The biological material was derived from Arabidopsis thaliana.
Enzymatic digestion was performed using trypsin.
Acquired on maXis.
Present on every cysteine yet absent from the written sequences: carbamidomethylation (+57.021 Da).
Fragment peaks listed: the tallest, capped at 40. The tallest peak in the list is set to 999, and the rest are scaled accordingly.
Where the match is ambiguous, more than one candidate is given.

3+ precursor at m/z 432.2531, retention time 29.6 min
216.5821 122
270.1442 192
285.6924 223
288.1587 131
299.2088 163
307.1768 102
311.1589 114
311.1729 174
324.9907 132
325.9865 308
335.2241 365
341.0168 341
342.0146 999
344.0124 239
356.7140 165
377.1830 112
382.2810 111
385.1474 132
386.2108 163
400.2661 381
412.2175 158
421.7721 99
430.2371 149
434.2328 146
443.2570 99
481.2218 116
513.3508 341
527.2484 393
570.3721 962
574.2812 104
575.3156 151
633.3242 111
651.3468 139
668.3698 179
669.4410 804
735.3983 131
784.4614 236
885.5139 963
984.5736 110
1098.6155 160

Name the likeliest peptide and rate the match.
1. VPNVTDVGLKPR - very strong, 99%

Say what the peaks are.
mz,ion
400.2661,y3
513.3508,y4
570.3721,y5
285.6924,y5^2+
669.4410,y6
335.2241,y6^2+
784.4614,y7
885.5139,y8
443.2570,y8^2+
984.5736,y9
1098.6155,y10
311.1729,b3
299.2088,int GLK
412.2175,int PNVT
527.2484,int PNVTD

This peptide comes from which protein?
Peroxisomal fatty acid beta-oxidation multifunctional protein AIM1 (AIM1, Q9ZPI6), residues 296 to 307 (other genes whose proteins hold it: 2).

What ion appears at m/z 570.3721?
The m/z 570.3721 peak is y5, meaning the last 5 residues (GLKPR), charge 1+.